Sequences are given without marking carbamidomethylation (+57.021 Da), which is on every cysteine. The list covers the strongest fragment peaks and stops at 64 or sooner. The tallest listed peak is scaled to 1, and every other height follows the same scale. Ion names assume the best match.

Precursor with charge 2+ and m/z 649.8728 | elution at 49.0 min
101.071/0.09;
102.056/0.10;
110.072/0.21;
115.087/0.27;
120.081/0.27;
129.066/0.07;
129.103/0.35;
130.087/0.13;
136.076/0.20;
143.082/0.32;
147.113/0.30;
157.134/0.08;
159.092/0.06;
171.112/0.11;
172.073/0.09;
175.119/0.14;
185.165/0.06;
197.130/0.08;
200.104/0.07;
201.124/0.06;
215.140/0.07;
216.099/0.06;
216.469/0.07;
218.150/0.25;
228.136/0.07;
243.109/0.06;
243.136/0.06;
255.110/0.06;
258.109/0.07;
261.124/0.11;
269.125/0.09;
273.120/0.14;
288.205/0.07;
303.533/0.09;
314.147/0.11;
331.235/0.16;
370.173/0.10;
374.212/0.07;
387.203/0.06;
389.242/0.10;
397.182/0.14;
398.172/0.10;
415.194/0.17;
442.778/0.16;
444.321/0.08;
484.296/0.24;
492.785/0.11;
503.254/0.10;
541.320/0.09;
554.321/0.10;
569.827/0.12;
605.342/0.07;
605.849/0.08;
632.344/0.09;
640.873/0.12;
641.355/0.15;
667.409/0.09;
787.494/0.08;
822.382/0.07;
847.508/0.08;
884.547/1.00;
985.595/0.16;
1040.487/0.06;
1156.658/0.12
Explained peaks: 147.113 is y1 +K; 218.150 is y2 +A; 331.235 is y3 +L; 444.321 is y4 +L; 787.494 is y7 +TEL; 884.547 is y8 +P; 442.778 is y8^2; 985.595 is y9 +T; 1156.658 is y11 +GN; 143.082 is b2 +AA; 200.104 is b3 +G; 314.147 is b4 +N; 415.194 is b5 +T; 129.103 is y1-H2O; 130.087 is y1-NH3; 201.124 is y2-NH3; 484.296 is y9-H2O^2; 541.320 is y10-H2O^2; 569.827 is y11-H2O^2; 605.342 is y12-H2O^2; 397.182 is b5-H2O; 398.172 is b5-NH3; 115.087 is a2; 387.203 is a5; 641.355 is precursor-NH3^2; 101.071 is internal AG-CO; 129.066 is internal AG; 172.073 is internal GN; 215.140 is internal EL-CO; 216.099 is internal NT; 243.109 is internal AGN; 243.136 is internal EL; 255.110 is internal GNT-H2O; 273.120 is internal GNT; 370.173 is internal GNTP; 554.321 is internal PTELL; 667.409 is internal PTELLL; 102.056 is imm(E); 605.849 is y12-H2O^2+i
Hits:
- AAGNTPTELLLAK, almost certain, 99%
PTMs: none
Elemental formula: C57H99N15O19
Theoretical neutral mass: 1297.7242 Da
Mass error: +5.3 ppm
Share of listed intensity explained: 70%
Backbone bonds with an ion: 9 of 12
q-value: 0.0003
Order taken from the database: T7-L9

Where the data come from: Taxonomy: Cohnella sp. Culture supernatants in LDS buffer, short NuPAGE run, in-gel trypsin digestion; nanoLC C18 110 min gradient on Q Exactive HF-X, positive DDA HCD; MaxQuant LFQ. Sample details: strain: 56 VKM B-36720; genome: JAZDQE000000000; material: culture supernatant (secretome); extract: in-gel tryptic digest. The proteins had been digested by trypsin. Fragmentation mode: HCD.